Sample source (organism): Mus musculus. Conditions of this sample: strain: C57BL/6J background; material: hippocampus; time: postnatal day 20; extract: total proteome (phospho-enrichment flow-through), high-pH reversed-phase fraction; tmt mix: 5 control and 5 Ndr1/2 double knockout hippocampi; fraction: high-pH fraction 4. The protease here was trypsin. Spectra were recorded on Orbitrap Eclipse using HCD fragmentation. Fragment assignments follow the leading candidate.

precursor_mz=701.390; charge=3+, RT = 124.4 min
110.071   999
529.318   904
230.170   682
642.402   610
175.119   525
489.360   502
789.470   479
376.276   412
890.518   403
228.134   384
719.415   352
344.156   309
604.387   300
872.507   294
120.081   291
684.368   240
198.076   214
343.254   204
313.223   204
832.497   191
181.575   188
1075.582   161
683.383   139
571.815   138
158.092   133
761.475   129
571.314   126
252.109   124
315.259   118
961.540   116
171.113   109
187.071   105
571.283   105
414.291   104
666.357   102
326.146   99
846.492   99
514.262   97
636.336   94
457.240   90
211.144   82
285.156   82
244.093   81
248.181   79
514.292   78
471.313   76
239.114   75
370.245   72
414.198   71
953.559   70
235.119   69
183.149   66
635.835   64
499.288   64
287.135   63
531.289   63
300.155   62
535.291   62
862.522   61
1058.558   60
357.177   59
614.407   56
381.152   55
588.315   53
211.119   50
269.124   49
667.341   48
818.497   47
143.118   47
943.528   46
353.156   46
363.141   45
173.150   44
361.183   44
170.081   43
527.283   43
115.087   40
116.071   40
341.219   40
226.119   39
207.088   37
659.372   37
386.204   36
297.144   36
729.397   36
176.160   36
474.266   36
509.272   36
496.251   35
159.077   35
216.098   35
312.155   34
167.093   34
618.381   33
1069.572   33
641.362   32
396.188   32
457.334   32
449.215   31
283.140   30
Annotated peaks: 110.071 is imm. H, 120.081 is imm. F, 159.077 is internal-AD-CO, 187.071 is internal-AD, 211.119 is internal-TH-CO, 216.098 is internal-NE-CO, 230.170 is cleaved tag, 239.114 is internal-TH, 244.093 is internal-NE, 252.109 is internal-HN, 300.155 is internal-ADL, 315.259 is a1, 343.254 is b1, 353.156 is internal-THN, 357.177 is internal-NEI, 363.141 is internal-HNE-H2O, 376.276 is y1, 381.152 is internal-HNE, 414.291 is b2, 489.360 is y2, 514.292 is b7++, 529.318 is b3, 571.314 is b8++, 571.815 is b8++ 13C, 604.387 is y3, 614.407 is a4, 635.835 is b9++, 636.336 is b9++ 13C, 642.402 is b4, 719.415 is y4, 761.475 is a5, 789.470 is b5, 832.497 is y5, 862.522 is a6, 872.507 is b6-H2O, 890.518 is b6, 943.528 is y6-H2O, 961.540 is y6, 1058.558 is y7-NH3, 1075.582 is y7
Best candidate: [TMT6plex]-IADLFTHNEIDDLK[TMT6plex]
Confidence in the match: very strong
PTMs: a TMT 6/10/11-plex tag on the N-terminus and a TMT 6/10/11-plex tag on K14 | Monoisotopic mass: 2101.1461 Da | Protein match: SANT and BTB domain regulator of class switch recombination (Sanbr, Q68FF0) | Residues: 276-289 | Organism: Mus musculus | Observed mass: 2101.148 Da | Residues the ladder does not order: none